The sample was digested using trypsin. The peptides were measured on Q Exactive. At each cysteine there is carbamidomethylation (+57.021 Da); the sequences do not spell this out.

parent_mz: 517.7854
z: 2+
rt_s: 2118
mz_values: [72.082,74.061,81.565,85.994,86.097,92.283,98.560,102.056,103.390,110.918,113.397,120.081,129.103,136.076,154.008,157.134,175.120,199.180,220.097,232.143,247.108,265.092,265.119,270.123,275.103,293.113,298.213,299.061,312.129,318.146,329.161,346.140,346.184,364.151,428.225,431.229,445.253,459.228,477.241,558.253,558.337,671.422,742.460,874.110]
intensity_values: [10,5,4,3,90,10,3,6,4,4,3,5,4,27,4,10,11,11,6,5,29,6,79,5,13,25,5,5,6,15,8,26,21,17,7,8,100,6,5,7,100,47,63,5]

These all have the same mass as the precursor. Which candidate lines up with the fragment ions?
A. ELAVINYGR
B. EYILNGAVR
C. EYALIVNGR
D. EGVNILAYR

Option C: EYALIVNGR. Compare the matched b and y ions: 2 for A, 3 for B, 10 for C and 1 for D.

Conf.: 99%
Matched peaks:
- 72.082: V immonium
- 86.097: L/I immonium
- 102.056: a1
- 136.076: Y immonium
- 175.120: y1
- 232.143: y2
- 265.119: a2
- 275.103: b2-H2O
- 293.113: b2
- 298.213: int. ALI
- 329.161: y3-NH3
- 346.140: b3-H2O
- 346.184: y3
- 364.151: b3
- 428.225: y4-NH3
- 445.253: y4
- 459.228: b4-H2O
- 477.241: b4
- 558.337: y5
- 671.422: y6
- 742.460: y7